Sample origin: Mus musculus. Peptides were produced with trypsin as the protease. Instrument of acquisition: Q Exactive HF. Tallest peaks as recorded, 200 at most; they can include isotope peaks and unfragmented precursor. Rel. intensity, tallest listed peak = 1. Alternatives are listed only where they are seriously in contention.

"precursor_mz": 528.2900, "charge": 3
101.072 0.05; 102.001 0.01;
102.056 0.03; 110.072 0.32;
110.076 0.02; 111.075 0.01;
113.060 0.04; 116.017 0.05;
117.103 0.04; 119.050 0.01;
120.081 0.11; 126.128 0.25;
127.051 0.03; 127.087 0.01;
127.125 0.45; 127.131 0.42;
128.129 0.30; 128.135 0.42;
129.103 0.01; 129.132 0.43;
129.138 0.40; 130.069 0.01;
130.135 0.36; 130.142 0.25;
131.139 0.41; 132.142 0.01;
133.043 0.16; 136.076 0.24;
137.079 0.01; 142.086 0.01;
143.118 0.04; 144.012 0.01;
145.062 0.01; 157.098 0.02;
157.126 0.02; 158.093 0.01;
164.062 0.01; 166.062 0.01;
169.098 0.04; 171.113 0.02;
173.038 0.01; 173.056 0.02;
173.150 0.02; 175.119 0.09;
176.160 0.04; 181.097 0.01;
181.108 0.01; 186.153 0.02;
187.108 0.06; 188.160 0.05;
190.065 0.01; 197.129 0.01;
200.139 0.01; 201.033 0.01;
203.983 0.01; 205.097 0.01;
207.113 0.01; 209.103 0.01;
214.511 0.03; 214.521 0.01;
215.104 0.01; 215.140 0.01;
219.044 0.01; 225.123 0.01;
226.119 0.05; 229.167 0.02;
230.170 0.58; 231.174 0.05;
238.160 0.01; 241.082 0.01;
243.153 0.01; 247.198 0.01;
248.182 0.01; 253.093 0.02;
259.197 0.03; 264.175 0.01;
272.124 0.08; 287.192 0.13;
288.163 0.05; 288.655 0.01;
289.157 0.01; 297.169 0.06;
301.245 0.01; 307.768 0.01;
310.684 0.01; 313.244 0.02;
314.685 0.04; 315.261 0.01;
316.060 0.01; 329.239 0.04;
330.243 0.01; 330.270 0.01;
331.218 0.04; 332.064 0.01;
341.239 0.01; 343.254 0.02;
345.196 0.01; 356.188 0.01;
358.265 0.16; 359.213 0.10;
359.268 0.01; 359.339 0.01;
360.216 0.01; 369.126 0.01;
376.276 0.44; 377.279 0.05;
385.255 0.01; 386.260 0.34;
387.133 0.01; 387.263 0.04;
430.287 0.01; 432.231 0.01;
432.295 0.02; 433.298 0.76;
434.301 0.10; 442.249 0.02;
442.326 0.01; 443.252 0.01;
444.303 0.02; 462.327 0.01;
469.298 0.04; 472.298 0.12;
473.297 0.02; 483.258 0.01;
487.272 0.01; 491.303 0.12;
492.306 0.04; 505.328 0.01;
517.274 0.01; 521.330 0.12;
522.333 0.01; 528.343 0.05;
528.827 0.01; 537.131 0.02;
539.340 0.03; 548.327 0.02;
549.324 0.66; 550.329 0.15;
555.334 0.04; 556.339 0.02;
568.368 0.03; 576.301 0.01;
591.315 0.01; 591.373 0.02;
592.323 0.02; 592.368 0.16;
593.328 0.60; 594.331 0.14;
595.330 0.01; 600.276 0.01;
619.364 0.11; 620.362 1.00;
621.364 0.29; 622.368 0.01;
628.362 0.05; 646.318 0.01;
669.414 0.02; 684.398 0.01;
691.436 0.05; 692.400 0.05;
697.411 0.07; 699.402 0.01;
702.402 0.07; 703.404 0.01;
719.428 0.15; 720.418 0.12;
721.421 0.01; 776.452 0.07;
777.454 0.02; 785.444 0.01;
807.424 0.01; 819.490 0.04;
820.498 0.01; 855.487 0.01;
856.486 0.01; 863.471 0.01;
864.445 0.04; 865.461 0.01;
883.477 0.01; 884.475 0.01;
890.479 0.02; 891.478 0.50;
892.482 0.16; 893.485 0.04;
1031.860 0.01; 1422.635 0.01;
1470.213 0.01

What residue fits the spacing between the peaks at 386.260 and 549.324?
The peaks are 163.064 apart, matching tyrosine (Y) with residue mass 163.063.

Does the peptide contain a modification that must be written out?
Yes. Reportable: a TMT 6/10/11-plex tag on the N-terminus, carbamidomethylation on C9 and a TMT 6/10/11-plex tag on K11.

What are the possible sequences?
{"[TMT6plex]-GVYAVGDVC[Carbamidomethyl]GK[TMT6plex]": "probable"}

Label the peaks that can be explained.
- y1, 376.276
- y2, 433.298
- y3, 593.328
- y3^2, 297.169
- y4, 692.400
- y5, 807.424
- y6, 864.445
- b1, 287.192
- b2, 386.260
- b3, 549.324
- b4, 620.362
- b5, 719.428
- b6, 776.452
- b7, 891.478
- y3-NH3, 576.301
- y3-NH3^2, 288.655
- a1, 259.197
- a2, 358.265
- a3, 521.330
- a4, 592.368
- a5, 691.436
- internal-VG-CO, 129.103
- internal-AV-CO, 143.118
- internal-GD-CO, 145.062
- internal-VG, 157.098
- internal-AV, 171.113
- internal-GD, 173.056
- internal-DV-CO, 187.108
- internal-DV, 215.104
- internal-VGD, 272.124
- imm C(cam), 133.043
- imm Y, 136.076
- intact tag, 230.170
- tag reporter, 126.128
- tag reporter, 127.125
- tag reporter, 127.131
- tag reporter, 128.129
- tag reporter, 128.135
- tag reporter, 129.132
- tag reporter, 129.138
- tag reporter, 130.135
- tag reporter, 130.142
- tag reporter, 131.139
- tag reporter 13C, 132.142
- imm Y 13C, 137.079
- intact tag 13C, 231.174
- y3-NH3^2 13C, 289.157
- a2 13C, 359.268
- y1 13C, 377.279
- b2 13C, 387.263
- y2 13C, 434.301
- a3 13C, 522.333
- b3 13C, 550.329
- y3 13C, 594.331
- y3 13C2, 595.330
- b4 13C, 621.364
- b4 13C2, 622.368
- b6 13C, 777.454
- b7 13C, 892.482
- b7 13C2, 893.485

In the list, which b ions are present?
b1, b2, b3, b4, b5, b6 and b7.

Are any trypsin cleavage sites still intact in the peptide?
Count: 0.

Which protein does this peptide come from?
Glutathione reductase, mitochondrial (Gsr, P47791), residues 347 to 357.